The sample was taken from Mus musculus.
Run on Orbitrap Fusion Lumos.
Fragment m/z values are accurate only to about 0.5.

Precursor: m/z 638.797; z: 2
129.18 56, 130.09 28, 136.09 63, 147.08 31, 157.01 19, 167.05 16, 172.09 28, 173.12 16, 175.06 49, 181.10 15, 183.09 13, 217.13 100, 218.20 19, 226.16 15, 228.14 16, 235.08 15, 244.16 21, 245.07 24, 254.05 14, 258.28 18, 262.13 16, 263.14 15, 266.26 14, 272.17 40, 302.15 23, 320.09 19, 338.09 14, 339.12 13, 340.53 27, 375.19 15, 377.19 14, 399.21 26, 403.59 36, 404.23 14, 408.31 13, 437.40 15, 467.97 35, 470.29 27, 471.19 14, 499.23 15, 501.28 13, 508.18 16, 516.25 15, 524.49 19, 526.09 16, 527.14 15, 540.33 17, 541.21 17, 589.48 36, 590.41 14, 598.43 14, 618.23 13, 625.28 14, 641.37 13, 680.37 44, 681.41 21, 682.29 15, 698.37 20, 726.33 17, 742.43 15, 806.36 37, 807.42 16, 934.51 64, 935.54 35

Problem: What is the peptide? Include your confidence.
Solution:
1. MLGAGS(+79.97)PLAHSR	confident

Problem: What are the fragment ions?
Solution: a2 (217.13); y10-H3PO4 (934.51); y1 (175.06); y6 (680.37); y8-H3PO4 (806.36); prec-H3PO4++ (589.48); y10-H3PO4++ (467.97); y10-H3PO4 iso1 (935.54); y4 (470.29); y3 (399.21); b2 or y2-NH3 (245.07); b3 (302.15); y6 iso1 (681.41); y2-H2O (244.16); y2 (262.13); b6-H3PO4 (499.23)

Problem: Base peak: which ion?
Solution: The ion a2 accounts for m/z 217.13: the first 2 residues (ML), charge 1+, minus CO.

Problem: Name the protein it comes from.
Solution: Palmitoyltransferase ZDHHC14 (Zdhhc14, Q8BQQ1), residues 451 to 462.

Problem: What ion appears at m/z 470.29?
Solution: The ion y4 gives the peak at m/z 470.29; it corresponds to the last 4 residues (AHSR), charge 1+.

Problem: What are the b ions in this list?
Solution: b3.